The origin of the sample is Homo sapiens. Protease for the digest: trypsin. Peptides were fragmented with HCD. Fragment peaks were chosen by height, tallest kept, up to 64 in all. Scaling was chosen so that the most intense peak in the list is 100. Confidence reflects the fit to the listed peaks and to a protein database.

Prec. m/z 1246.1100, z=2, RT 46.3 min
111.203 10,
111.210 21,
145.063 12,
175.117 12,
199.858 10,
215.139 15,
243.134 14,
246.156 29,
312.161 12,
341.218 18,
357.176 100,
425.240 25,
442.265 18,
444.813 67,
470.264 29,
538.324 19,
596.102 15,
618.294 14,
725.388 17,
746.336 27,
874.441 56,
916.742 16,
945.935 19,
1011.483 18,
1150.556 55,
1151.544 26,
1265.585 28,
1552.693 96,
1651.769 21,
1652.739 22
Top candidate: LENLLQQVSAEDFEKQNEEAR selected as M+1, strong
Modified residues: none
Chemical formula: C105H168N30O40
Monoisotopic mass: 2489.2034 Da
Intensity explained: 66%
Cleavages seen: 12 of 20
Protein: Dedicator of cytokinesis protein 8 (DOCK8, Q8NF50)
Location: 210-230
Species: Homo sapiens
Peak assignments:
111.203 10 = ?,
111.210 21 = ?,
145.063 12 = ?,
175.117 12 = y1,
199.858 10 = ?,
215.139 15 = a2,
243.134 14 = b2,
246.156 29 = y2,
312.161 12 = ?,
341.218 18 = int NLL,
357.176 100 = b3,
425.240 25 = ?,
442.265 18 = a4,
444.813 67 = ?,
470.264 29 = b4,
538.324 19 = ?,
596.102 15 = ?,
618.294 14 = y5,
725.388 17 = ?,
746.336 27 = y6,
874.441 56 = y7,
916.742 16 = ?,
945.935 19 = y16-NH3 2+,
1011.483 18 = ?,
1150.556 55 = y9,
1151.544 26 = ?,
1265.585 28 = y10,
1552.693 96 = y13,
1651.769 21 = y14,
1652.739 22 = ?